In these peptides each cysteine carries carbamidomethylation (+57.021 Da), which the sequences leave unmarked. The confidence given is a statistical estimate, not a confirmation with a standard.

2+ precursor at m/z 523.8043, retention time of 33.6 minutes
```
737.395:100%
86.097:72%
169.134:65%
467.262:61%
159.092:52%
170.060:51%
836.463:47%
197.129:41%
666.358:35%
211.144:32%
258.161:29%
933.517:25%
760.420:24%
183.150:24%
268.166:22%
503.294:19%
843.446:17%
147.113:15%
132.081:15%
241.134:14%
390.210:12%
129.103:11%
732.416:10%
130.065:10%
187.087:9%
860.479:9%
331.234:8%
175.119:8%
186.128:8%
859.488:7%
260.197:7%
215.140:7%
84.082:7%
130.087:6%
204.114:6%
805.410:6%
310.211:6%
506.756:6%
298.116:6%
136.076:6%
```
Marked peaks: {"175.119": "y1", "390.210": "y3", "503.294": "y4", "666.358": "y5", "737.395": "y6", "836.463": "y7", "933.517": "y8", "467.262": "y8^2+", "211.144": "b2", "310.211": "b3", "183.150": "a2", "169.134": "int(PV-CO)", "197.129": "int(PV)", "215.140": "int(LT)", "268.166": "int(PVA)", "86.097": "Imm-L/I", "136.076": "Imm-Y"}
Peptide matches:
  IPVAYLTNR (prob. 99%)
Molecular formula: C48H79N13O13
Monoisotopic mass: 1045.5920 Da
Explained intensity: 64%
Bond coverage: 7 of 8
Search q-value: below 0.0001
Precursor neutral mass: 1045.594 Da
Order taken from the database: T7-N8

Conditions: Sample organism: Photorhabdus laumondii. Peptides were generated by digestion with trypsin. Measured on Q Exactive.